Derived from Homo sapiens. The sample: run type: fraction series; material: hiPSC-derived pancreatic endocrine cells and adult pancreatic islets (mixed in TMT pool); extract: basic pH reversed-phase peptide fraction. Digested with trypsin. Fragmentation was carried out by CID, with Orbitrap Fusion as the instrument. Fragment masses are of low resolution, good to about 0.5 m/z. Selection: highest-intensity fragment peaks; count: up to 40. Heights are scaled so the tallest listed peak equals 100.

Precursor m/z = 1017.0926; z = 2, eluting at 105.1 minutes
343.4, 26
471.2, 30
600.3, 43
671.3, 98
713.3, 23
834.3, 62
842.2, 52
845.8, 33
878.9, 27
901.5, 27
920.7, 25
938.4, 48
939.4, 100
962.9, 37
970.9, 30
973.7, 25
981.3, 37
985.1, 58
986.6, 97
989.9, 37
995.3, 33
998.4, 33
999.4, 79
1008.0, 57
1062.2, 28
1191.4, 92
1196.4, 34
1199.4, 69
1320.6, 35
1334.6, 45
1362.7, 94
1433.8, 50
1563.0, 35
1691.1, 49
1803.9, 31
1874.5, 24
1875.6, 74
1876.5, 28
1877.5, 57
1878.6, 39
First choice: (tmt)-LQELEK(tmt)YPGIQTR [99%]
Elemental formula: C86[13C]8H155N21[15N]2O26; Backbone bonds with an ion: 7 of 12; Organism: Homo sapiens; Precursor neutral mass: 2032.171 Da; Residues whose order the peaks leave open: P8-R13
Labelled peaks: 343.4 -> b1; 471.2 -> b2; 600.3 -> b3; 671.3 -> y6; 713.3 -> b4; 834.3 -> y7; 842.2 -> b5; 845.8 -> y12++; 1008.0 -> parent-H2O++; 1191.4 -> y8; 1199.4 -> b6; 1320.6 -> y9; 1362.7 -> b7; 1433.8 -> y10; 1563.0 -> y11; 1691.1 -> y12